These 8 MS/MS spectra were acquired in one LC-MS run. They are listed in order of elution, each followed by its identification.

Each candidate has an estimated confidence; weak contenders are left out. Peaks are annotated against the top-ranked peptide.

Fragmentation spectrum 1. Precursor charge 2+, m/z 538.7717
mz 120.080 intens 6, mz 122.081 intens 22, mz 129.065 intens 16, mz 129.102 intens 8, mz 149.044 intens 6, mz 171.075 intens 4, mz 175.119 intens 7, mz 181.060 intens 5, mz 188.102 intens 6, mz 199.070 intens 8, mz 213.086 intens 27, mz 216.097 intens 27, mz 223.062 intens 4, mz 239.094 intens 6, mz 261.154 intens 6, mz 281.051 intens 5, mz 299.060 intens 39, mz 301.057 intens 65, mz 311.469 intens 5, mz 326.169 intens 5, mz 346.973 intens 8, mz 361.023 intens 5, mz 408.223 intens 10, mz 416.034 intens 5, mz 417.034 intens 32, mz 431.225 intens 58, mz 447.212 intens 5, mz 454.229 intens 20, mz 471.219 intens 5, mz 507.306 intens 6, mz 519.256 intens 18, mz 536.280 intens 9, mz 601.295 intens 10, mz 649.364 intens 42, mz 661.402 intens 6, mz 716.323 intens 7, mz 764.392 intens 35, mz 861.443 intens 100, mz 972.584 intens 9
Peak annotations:
y2 261.15
y3 408.22
y4 536.28
y5 649.36
y6 764.39
y7 861.44
y7++ 431.23
b2 216.10
y1-H2O 129.10
y4-NH3 519.26
b2-NH3 199.07
a2 188.10
internal-PD 213.09
internal-PDI 326.17
internal-PDIQ 454.23
internal-PDIQF 601.30
imm. F 120.08
Plausible peptides:
- TNPDIQFNK, probability 0.99
Chemical formula: C47H73N13O16 | Monoisotopic mass: 1075.5298 Da | Bonds covered: 6 of 8 | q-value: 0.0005 | From protein: Uncharacterized protein (SS50377_15573, V6LLE5) | Neutral mass: 1075.529 Da

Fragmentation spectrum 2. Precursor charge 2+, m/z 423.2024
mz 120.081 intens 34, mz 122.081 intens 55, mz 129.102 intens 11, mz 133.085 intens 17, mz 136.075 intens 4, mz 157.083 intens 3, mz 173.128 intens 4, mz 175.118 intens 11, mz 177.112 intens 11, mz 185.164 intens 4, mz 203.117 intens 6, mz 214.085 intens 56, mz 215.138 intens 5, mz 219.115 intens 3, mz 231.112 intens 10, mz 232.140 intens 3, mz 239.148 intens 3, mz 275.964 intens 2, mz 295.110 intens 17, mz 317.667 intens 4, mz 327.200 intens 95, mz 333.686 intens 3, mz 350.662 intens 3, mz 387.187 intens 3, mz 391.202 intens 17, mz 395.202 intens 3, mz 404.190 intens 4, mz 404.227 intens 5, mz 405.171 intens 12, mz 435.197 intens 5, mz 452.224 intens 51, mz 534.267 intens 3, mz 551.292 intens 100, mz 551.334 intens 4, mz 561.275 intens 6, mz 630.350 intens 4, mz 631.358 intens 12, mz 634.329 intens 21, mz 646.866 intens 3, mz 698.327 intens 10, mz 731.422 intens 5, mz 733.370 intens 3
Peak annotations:
y1 175.12
y2 232.14
y3 395.20
y4 452.22
y5 551.29
y6 698.33
b2 295.11
y4-NH3 435.20
y5-NH3 534.27
y6-CH4SO 634.33
b2-CH4SO 231.11
parent-CH4SO++ 391.20
imm. F 120.08
imm. Y 136.08
Plausible peptides:
- FM[Oxidation]VGYGR, probability 0.99
Chemical formula: C38H56N10O10S | Monoisotopic mass: 844.3902 Da | Bonds covered: 6 of 6 | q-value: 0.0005 | From protein: WD40 and SMC domain-containing protein (SS50377_12942, V6LQX5) | Neutral mass: 844.390 Da

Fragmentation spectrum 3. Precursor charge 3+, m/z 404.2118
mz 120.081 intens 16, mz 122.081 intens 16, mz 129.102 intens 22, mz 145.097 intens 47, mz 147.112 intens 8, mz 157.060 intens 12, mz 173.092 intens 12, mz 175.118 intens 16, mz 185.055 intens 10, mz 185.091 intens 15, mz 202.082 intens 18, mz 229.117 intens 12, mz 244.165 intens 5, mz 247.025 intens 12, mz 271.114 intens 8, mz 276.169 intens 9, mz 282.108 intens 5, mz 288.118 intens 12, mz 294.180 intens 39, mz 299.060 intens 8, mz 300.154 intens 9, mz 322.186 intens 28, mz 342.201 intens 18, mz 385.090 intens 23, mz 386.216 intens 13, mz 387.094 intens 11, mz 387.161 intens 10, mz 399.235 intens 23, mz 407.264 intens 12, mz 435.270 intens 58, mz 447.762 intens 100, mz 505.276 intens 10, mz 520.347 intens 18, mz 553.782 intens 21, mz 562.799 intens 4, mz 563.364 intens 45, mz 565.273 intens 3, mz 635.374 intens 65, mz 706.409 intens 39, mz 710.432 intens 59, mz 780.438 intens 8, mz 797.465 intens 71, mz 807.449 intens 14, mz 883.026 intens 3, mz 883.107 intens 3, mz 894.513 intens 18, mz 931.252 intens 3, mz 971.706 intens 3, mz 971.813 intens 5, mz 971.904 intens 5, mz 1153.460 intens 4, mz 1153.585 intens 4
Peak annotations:
y1 175.12
y2 322.19
y3 435.27
y4 563.36
y5 710.43
y6 797.47
y6++ 399.24
y7 894.51
y7++ 447.76
y8++ 505.28
b2 202.08
y6-NH3 780.44
y9-NH3++ 553.78
b2-NH3 185.06
internal-PS 185.09
internal-FK 276.17
imm. F 120.08
Plausible peptides:
- SNDPSFKLFR, probability 0.99
Chemical formula: C55H83N15O16 | Monoisotopic mass: 1209.6142 Da | Bonds covered: 8 of 9 | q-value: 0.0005 | Neutral mass: 1209.614 Da
Further peaks fit a co-eluting peptide: TADLIFK, 2+, precursor 404.23. Ions: y1 147.11, b2 173.09, b3 288.12, y2 294.18, y3 407.26, y4 520.35, y5 635.37, y6 706.41

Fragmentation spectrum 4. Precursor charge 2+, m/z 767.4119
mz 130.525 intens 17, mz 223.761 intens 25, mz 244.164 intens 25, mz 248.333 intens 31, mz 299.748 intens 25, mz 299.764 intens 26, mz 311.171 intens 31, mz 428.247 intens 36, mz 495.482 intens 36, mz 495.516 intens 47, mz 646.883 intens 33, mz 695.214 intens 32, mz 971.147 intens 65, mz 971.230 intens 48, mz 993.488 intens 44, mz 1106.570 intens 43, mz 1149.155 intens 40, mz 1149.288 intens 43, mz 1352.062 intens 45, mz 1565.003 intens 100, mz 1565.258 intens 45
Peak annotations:
y2 244.16
y8 993.49
y9 1106.57
b4 428.25
b3-H2O 311.17
Plausible peptides:
- VTQVIQEITYDPK, probability 0.90
Chemical formula: C69H112N16O23 | Monoisotopic mass: 1532.8086 Da | Bonds covered: 3 of 12 | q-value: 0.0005 | Neutral mass: 1532.809 Da

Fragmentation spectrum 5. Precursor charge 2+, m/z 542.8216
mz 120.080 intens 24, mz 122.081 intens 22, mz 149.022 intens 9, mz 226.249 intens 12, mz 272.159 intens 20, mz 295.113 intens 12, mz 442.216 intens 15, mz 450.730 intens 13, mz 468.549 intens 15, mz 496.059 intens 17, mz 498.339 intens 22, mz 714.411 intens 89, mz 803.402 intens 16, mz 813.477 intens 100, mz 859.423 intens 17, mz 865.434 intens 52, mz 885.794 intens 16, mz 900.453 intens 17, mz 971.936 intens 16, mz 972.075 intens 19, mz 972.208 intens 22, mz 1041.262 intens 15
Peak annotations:
y4 498.34
y6 714.41
y7 813.48
b3 272.16
Plausible peptides:
- TGIVSEPLIR, probability 0.90
Chemical formula: C48H85N13O15 | Monoisotopic mass: 1083.6288 Da | Bonds covered: 3 of 9 | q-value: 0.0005 | From protein: ATP-dependent RNA helicase (SS50377_15531, V6LJH4) | Neutral mass: 1083.629 Da

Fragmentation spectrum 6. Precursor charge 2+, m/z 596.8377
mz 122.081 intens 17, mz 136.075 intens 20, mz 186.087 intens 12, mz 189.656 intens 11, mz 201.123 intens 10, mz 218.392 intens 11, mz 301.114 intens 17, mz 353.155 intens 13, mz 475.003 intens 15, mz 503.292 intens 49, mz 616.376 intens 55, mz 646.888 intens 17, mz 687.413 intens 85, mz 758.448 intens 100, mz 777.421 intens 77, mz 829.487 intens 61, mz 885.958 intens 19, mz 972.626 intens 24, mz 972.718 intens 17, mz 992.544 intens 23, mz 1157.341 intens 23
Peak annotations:
y4 503.29
y5 616.38
y6 687.41
y7 758.45
y8 829.49
y9 992.54
b2 201.12
imm. Y 136.08
Plausible peptides:
- LSYAAAISQIR, probability 0.99
Chemical formula: C53H89N15O16 | Monoisotopic mass: 1191.6612 Da | Bonds covered: 6 of 10 | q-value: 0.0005 | From protein: DNA-directed RNA polymerase subunit beta (SS50377_15277, V6LM98) | Neutral mass: 1191.661 Da

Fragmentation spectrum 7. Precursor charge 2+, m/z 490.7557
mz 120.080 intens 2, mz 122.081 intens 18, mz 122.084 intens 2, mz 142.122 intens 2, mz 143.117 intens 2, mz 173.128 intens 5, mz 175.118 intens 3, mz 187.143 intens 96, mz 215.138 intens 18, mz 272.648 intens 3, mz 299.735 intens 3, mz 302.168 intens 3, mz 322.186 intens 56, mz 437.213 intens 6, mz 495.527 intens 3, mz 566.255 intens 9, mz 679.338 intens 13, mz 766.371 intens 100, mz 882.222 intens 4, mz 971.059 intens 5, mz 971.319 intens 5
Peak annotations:
y1 175.12
y2 322.19
y3 437.21
y4 566.26
y5 679.34
y6 766.37
b2 215.14
b3 302.17
a2 187.14
imm. F 120.08
Plausible peptides:
- TLSLEDFR, probability 0.99
Chemical formula: C43H69N11O15 | Monoisotopic mass: 979.4975 Da | Bonds covered: 6 of 7 | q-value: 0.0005 | From protein: Dynein heavy chain (SS50377_15593, V6LJN2) | Neutral mass: 979.497 Da

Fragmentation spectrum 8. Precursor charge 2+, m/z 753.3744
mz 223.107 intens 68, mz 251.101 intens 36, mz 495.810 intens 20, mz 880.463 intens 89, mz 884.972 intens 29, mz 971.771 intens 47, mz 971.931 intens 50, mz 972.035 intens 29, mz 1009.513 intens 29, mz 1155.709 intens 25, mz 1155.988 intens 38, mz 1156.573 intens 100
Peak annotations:
y7 880.46
y8 1009.51
y9 1156.57
b2 251.10
a2 223.11
Plausible peptides:
- SYVFEGPIFYQR, probability 0.90
Chemical formula: C73H100N16O19 | Monoisotopic mass: 1504.7351 Da | Bonds covered: 4 of 11 | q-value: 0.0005 | From protein: DNA-directed RNA polymerase subunit beta (SS50377_11806, V6LTW4) | Neutral mass: 1504.734 Da

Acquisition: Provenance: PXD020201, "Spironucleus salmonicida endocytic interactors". organism=Spironucleus salmonicida. The study looks at the endocytic system of Giardia lamblia and related metamonads, including clathrin heavy chain (CHC) and light chain across lineages. For Spironucleus salmonicida, HA-tagged CHC interactors were identified by native (non-cross-linked) co-immunoprecipitation, with co-IPs from non-transgenic wild-type parasites as controls. Protein cleavage by trypsin. The measurements were made on Orbitrap Fusion Lumos.